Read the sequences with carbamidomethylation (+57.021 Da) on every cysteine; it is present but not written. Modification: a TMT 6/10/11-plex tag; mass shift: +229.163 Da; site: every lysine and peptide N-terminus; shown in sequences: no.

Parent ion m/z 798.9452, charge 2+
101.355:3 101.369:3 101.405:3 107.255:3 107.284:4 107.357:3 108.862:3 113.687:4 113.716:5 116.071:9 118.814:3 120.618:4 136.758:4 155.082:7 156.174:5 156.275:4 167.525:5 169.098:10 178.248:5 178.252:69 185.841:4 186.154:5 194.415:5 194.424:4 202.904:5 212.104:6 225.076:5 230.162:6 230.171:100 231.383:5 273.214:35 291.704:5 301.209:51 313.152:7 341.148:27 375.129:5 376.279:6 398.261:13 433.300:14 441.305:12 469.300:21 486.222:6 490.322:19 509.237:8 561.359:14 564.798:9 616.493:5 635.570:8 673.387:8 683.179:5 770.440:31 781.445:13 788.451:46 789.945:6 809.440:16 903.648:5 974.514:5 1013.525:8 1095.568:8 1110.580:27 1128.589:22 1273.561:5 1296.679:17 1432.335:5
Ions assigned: {"internal PG": 155.082, "internal PA": 169.098, "internal PGG": 212.104, "whole tag": 230.171, "a1": 273.214, "b1": 301.209, "internal PGGE": 341.148, "y1": 376.279, "b2": 398.261, "y2": 433.300, "a3": 441.305, "b3": 469.300, "y3": 490.322, "internal PAPGGE": 509.237, "y4": 561.359, "y10(2+)": 564.798, "a7": 781.445, "y6": 788.451, "parent-H2O(2+)": 789.945, "b7": 809.440, "y8": 974.514, "y9-H2O": 1013.525, "y10-H2O": 1110.580, "y10": 1128.589, "y12": 1296.679}
What it could be:
* APAPGGEP[+15.9949]NAGGK (prob. 70%)
* something else (prob. 30%)
Precursor neutral mass: 1595.876 Da

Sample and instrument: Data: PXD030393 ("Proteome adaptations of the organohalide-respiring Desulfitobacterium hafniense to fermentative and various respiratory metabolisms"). organism=Desulfitobacterium hafniense DCB-2. The sample: strain: DCB-2; material: cells; extract: OFF-Gel peptide fraction; fraction: 06. Peptides were produced with trypsin as the protease. Fragmentation was carried out by HCD, with Orbitrap Fusion Lumos as the instrument.